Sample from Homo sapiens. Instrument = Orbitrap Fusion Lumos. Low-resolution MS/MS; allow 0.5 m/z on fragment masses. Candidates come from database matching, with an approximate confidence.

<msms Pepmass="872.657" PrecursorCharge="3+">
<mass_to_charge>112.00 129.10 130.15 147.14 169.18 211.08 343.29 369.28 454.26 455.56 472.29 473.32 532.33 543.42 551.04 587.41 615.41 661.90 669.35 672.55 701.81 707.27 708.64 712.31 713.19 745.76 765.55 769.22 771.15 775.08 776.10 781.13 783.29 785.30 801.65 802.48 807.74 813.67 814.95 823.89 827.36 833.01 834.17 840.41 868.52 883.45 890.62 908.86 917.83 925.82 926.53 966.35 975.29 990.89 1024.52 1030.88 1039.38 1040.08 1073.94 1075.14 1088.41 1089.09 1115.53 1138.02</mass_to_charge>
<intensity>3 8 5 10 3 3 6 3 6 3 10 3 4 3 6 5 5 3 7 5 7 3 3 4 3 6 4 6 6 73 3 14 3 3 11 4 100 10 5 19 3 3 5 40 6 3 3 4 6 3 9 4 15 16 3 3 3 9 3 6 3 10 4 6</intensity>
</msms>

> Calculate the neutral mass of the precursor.
It comes to 2614.949 Da, via (m/z − 1.00728) × 3.

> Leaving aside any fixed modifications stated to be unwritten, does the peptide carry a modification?
Yes. Reportable: phosphorylation on S7, phosphorylation on S10 and phosphorylation on S11.

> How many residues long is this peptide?
The peptide has 23 residues.

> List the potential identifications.
GEAERGS(+79.97)GGS(+79.97)S(+79.97)GDELREDDEPVK
Certainty: 0.98

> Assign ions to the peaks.
129.10 is y1-H2O, 147.14 is y1, 343.29 is y3, 454.26 is y4-H2O, 472.29 is y4, 473.32 is y4 iso1, 543.42 is b5, 587.41 is y5, 669.35 is b7-H3PO4, 781.13 is y20-H2O+++, 783.29 is b9-H3PO4, 840.41 is prec-H3PO4+++, 868.52 is y14++, 908.86 is b17-H3PO4++, 966.35 is b18-H3PO4++, 1088.41 is b20-H3PO4++, 1115.53 is y19++

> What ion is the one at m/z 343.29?
Assignment for m/z 343.29: y3, i.e. the last 3 residues (PVK), charge 1+.

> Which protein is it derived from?
Hepatoma-derived growth factor-related protein 2 (HDGFL2, Q7Z4V5), residues 360 to 382.

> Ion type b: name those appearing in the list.
b5.

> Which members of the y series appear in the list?
y1, y3, y4, y5, y14 and y19.